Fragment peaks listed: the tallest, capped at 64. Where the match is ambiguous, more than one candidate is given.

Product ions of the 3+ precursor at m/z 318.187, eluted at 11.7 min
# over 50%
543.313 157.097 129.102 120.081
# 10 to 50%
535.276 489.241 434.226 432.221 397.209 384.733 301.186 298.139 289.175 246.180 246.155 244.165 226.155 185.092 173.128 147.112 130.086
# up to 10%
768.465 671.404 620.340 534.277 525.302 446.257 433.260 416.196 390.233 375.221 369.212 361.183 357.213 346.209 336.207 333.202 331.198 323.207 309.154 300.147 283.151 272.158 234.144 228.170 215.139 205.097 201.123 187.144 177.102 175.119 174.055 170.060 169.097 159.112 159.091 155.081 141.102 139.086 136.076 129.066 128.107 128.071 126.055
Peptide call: SPPKPAEVK
Conf.: 99%
Lower-ranked matches: none found
Modifications: none | Elemental formula: C43H73N11O13 | Calculated mass: 951.5389 Da | Share of listed intensity explained: 47% | Bonds covered: 8 of 8 | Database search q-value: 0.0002 | Source protein: STI1 domain-containing protein (AXG93_2953s1090, A0A176WLB3) | Protein positions: 361-369 | Species: Marchantia polymorpha | Order taken from the database: none
Peak identities: y1 (147.112) | y2 (246.180) | y3 (375.221) | y4 (446.257) | y5 (543.313) | y5++ (272.158) | y6 (671.404) | y6++ (336.207) | y7 (768.465) | y7++ (384.733) | y8++ (433.260) | y8+++ (289.175) | b2 (185.092) | y1-H2O (129.102) | y1-NH3 (130.086) | y2-H2O (228.170) | y3-H2O (357.213) | y5-H2O (525.302) | a2 (157.097) | int. PAE (298.139) | int. PPK (323.207) | int. PAEV (397.209) | int. PPKPAE (620.340)

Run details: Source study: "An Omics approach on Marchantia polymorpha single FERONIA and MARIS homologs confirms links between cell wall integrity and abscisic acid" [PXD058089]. This sample is of Marchantia polymorpha origin. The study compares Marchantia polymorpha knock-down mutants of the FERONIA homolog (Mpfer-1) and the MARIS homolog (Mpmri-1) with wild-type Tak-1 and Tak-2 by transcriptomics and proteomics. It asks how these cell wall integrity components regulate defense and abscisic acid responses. The sample: run type: fraction series; material: thallus with rhizoids; pooled conditions: Tak-1, Tak-2, Mpfer-1, Mpmri-1; extract: strong cation exchange fractionation; fraction: SCX fraction 6. Cleavage enzyme: trypsin. Acquisition: HCD on Q Exactive Plus.